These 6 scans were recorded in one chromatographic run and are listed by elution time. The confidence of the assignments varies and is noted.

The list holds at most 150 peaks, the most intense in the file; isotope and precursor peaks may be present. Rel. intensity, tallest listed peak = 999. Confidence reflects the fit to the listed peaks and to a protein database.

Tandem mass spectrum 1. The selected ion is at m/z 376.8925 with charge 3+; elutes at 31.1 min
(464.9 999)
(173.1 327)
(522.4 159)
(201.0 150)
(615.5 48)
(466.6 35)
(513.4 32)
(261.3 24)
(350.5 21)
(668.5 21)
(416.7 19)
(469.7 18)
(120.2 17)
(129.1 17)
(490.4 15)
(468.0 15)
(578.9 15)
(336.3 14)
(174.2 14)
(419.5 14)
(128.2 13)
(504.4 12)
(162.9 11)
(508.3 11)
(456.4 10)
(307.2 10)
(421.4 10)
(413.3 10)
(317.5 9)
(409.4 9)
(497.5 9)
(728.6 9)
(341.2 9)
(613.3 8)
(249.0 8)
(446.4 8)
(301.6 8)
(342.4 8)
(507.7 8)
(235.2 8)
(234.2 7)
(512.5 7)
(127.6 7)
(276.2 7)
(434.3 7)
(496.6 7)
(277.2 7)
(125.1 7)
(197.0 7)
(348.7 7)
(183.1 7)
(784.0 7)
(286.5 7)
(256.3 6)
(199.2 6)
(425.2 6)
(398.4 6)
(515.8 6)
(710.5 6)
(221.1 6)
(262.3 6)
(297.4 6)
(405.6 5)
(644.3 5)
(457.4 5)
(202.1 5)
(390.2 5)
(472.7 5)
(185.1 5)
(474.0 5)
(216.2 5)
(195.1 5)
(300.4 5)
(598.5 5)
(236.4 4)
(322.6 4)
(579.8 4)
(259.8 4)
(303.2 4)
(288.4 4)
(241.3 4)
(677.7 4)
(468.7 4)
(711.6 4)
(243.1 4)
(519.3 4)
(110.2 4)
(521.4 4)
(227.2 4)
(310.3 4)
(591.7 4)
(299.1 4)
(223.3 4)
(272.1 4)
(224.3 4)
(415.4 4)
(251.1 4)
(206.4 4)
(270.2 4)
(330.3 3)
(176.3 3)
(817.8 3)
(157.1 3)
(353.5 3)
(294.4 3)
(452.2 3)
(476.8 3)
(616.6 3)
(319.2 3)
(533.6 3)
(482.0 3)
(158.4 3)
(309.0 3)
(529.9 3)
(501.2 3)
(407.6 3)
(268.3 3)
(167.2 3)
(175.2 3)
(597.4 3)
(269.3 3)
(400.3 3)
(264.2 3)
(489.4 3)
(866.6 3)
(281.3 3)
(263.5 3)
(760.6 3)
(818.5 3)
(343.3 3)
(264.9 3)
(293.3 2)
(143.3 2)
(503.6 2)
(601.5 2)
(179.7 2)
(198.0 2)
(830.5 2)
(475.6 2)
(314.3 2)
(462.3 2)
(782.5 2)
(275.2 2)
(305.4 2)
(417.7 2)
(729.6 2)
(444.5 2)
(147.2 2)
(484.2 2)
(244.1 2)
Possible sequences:
1) SISLLPKENK: 55%
What each peak is: 173.1 -> a2+; 201.0 -> b2+; 261.3 -> y2+; 464.9 -> y8++; 615.5 -> y5+; 616.6 -> y5+ M+1

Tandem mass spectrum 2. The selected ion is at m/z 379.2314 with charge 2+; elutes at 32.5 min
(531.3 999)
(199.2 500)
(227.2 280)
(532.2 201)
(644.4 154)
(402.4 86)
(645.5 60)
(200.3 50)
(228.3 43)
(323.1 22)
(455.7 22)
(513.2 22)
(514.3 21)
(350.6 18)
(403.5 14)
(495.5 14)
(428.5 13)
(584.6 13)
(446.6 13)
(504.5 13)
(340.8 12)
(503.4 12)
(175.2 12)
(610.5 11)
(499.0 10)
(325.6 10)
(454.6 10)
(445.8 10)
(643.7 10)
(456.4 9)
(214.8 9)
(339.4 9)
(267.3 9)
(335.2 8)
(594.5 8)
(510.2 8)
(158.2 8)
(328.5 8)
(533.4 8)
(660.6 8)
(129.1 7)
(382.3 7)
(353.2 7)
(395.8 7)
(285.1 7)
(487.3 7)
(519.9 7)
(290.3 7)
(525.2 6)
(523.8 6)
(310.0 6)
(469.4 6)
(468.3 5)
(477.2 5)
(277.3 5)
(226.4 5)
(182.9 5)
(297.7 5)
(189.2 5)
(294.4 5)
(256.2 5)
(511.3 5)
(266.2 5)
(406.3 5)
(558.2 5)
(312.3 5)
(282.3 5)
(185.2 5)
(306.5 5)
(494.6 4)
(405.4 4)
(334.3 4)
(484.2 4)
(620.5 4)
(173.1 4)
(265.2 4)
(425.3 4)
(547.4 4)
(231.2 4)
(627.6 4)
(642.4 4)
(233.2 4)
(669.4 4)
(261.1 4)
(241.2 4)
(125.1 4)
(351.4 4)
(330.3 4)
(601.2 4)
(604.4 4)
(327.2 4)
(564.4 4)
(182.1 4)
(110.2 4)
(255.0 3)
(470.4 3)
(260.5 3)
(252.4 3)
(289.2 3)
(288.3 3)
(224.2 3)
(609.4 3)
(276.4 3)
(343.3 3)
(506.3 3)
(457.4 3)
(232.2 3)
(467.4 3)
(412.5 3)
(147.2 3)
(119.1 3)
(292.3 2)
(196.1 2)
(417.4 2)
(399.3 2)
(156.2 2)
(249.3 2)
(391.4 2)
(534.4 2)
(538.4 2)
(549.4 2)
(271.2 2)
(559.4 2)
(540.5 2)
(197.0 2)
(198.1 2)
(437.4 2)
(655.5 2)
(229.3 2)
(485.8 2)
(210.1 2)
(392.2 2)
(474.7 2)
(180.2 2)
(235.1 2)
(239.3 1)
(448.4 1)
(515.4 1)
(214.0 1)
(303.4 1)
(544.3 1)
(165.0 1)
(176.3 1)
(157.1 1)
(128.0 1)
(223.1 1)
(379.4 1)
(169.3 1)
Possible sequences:
1) LLPSTAR: 25%
2) LLEGVAR: 25%
3) ILEAVGR: 5%
Different peptides fit this precursor.
What each peak is (first sequence): 199.2 -> a2+; 227.2 -> b2+; 323.1 -> y6++; 513.2 -> y5-H2O+; 531.3 -> y5+; 532.2 -> y5+ M+1; 644.4 -> y6+; 645.5 -> y6+ M+1

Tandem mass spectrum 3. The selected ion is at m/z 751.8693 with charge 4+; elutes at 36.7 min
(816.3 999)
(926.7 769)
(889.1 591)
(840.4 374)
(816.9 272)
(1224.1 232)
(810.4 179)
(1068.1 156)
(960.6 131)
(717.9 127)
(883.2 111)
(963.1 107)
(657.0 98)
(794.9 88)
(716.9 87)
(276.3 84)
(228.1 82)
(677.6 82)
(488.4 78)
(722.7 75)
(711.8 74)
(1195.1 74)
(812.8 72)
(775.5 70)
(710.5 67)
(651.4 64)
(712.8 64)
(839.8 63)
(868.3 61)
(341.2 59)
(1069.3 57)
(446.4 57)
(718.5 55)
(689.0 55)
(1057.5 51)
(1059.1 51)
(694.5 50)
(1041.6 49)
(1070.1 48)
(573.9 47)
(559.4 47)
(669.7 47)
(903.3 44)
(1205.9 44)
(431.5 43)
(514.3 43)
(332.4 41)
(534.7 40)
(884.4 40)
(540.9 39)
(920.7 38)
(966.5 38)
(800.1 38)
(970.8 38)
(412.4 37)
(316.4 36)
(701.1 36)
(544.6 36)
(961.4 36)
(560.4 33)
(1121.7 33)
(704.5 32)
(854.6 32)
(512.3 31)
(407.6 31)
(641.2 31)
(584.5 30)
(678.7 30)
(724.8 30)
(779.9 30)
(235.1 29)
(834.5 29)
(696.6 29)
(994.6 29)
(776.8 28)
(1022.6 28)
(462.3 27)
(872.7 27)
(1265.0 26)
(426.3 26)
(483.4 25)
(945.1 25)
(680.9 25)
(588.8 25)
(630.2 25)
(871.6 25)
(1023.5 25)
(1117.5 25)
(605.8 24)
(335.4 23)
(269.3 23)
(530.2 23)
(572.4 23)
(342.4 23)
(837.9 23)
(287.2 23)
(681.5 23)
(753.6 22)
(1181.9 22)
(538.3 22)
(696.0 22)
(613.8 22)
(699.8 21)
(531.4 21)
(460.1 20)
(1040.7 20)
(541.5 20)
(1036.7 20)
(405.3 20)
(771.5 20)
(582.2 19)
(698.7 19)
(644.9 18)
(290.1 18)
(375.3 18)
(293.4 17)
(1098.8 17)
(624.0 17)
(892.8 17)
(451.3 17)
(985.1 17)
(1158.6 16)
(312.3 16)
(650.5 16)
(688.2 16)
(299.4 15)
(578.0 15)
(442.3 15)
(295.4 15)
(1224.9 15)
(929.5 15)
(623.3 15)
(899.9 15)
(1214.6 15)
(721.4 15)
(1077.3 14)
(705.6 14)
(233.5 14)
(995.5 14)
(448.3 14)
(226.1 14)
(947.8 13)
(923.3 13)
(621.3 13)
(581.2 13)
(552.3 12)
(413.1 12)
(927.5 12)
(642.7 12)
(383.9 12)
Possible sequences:
1) VQIFAPDVPQM(ox)HVVDHSKGQPSEGETR: 95%
Theoretical neutral mass: 3003.4509 Da
What each peak is: 228.1 -> b2+; 276.3 -> y2+; 462.3 -> y4+; 488.4 -> b4+; 559.4 -> b5+; 657.0 -> y12++; 775.5 -> y7+; 810.4 -> y22-H2O+++; 816.3 -> y22+++; 889.1 -> y24+++; 926.7 -> y25+++; 960.6 -> y9+; 1068.1 -> y19++

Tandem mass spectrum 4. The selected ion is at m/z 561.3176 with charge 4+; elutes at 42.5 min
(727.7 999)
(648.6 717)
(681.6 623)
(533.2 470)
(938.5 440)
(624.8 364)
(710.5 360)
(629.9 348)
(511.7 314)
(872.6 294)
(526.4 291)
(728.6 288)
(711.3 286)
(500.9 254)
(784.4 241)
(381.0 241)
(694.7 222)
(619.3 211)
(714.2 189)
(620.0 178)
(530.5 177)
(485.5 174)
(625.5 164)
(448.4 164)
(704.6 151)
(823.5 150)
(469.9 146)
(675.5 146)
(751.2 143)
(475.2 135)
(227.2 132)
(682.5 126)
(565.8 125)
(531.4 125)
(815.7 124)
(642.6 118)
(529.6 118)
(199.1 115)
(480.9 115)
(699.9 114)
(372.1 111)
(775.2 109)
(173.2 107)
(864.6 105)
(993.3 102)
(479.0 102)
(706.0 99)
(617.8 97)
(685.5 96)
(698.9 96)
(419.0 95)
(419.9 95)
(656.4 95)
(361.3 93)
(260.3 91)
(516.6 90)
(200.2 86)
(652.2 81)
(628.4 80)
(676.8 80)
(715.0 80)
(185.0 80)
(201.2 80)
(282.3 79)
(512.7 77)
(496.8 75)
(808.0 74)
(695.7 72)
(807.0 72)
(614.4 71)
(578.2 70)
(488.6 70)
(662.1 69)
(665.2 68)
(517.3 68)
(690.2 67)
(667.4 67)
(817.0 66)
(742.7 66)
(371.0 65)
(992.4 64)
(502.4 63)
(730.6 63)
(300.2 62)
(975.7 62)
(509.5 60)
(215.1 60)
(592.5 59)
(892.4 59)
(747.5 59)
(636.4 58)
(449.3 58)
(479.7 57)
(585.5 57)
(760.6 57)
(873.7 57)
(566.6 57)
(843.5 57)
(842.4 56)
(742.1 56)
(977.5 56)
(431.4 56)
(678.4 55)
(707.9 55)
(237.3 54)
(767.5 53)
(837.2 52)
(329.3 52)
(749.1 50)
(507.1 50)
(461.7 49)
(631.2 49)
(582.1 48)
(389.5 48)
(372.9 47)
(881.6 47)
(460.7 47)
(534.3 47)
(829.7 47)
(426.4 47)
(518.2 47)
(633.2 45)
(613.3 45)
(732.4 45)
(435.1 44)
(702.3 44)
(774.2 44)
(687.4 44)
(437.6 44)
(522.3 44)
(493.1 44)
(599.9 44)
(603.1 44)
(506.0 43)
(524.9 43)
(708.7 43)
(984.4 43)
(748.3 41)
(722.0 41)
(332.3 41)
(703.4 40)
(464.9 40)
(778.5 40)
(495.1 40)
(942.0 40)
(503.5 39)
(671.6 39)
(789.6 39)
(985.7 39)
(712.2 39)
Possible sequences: none found

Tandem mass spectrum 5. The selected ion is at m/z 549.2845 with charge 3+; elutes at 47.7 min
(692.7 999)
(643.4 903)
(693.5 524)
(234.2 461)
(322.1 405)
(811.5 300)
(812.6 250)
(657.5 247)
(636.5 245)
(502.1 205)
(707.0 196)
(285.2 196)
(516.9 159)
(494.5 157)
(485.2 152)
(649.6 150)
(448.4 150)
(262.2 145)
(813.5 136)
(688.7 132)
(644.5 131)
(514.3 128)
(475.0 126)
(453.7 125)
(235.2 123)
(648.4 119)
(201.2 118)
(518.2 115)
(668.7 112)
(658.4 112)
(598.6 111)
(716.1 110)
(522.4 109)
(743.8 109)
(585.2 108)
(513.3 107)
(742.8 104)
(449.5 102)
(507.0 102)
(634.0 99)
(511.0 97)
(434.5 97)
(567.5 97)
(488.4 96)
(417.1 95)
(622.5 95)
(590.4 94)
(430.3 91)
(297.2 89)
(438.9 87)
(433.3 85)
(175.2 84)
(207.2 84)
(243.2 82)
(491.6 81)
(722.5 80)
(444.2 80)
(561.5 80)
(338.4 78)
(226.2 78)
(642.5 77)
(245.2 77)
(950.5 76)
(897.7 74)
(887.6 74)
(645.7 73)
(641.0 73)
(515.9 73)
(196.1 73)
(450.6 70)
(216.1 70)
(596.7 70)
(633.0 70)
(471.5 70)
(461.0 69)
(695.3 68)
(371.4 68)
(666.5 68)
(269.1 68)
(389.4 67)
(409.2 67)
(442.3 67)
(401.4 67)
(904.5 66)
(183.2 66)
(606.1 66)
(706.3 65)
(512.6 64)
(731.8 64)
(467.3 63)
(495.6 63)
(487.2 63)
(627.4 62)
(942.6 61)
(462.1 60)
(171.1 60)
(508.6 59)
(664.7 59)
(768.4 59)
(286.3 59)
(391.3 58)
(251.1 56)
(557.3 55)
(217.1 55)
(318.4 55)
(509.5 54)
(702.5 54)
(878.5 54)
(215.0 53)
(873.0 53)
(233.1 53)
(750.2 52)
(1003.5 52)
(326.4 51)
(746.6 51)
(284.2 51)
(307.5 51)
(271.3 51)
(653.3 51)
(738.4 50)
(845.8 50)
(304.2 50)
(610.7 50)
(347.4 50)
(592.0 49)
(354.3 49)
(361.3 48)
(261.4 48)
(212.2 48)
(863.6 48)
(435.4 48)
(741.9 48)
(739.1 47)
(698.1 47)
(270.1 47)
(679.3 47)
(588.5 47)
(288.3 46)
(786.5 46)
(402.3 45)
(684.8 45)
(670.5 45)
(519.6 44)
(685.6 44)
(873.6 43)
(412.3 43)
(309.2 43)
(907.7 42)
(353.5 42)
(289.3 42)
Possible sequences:
1) NFPREPYVPLEER: 50%
What each peak is: 175.2 -> y1+; 234.2 -> a2+; 262.2 -> b2+; 304.2 -> y2+; 322.1 -> y5++; 433.3 -> y3+; 453.7 -> y7++; 502.1 -> y8++ or b8++; 643.4 -> y5+; 692.7 -> y11++; 904.5 -> b7+; 1003.5 -> b8+

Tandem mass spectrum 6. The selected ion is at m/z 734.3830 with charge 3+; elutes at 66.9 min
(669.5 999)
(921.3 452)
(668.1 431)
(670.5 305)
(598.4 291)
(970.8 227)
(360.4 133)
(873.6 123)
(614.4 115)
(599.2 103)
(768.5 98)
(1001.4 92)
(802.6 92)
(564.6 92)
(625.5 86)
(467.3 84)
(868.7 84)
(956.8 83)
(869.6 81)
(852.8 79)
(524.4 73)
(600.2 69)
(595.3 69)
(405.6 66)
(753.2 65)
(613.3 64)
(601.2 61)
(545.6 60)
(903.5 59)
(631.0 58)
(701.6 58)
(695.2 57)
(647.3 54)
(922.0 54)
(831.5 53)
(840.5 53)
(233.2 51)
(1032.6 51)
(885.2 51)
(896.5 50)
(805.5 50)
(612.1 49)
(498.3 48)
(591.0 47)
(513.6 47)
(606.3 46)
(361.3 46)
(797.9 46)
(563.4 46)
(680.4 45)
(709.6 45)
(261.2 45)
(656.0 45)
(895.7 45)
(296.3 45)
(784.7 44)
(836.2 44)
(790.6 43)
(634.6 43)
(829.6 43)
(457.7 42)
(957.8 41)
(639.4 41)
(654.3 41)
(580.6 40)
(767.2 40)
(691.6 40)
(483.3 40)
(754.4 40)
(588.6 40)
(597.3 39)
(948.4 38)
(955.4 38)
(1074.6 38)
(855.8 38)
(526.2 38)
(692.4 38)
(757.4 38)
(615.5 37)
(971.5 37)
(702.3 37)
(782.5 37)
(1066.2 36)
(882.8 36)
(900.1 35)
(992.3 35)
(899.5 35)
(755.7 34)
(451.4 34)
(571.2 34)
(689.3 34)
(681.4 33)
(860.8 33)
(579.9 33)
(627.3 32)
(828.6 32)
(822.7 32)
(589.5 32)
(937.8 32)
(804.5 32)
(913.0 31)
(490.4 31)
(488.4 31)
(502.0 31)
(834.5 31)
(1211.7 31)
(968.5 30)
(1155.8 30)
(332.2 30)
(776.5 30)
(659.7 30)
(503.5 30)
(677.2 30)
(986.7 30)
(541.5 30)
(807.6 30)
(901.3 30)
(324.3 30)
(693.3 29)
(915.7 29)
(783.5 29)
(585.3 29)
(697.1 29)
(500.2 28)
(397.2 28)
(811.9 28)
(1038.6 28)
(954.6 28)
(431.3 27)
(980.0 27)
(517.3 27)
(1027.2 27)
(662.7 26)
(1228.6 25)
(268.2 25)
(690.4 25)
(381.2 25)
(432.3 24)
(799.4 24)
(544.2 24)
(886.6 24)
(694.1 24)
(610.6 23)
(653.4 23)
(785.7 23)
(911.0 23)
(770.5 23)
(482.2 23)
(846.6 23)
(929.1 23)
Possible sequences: no confident match

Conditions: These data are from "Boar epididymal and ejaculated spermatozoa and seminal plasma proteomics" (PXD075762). This sample is of Sus scrofa domesticus origin. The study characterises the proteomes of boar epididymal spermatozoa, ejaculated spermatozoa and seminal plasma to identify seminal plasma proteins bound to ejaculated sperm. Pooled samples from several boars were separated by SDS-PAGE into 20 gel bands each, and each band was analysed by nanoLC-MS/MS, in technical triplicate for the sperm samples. Sample details: strain: Pietrain; material: epididymal spermatozoa; health: mature fertile; fraction: gel band 14; extract: SDS extraction, SDS-PAGE in-gel tryptic digest. Digestion protease: trypsin. Fragmentation was carried out by CID, with LTQ Orbitrap Velos as the instrument. Fragment masses are of low resolution, good to about 0.5 m/z.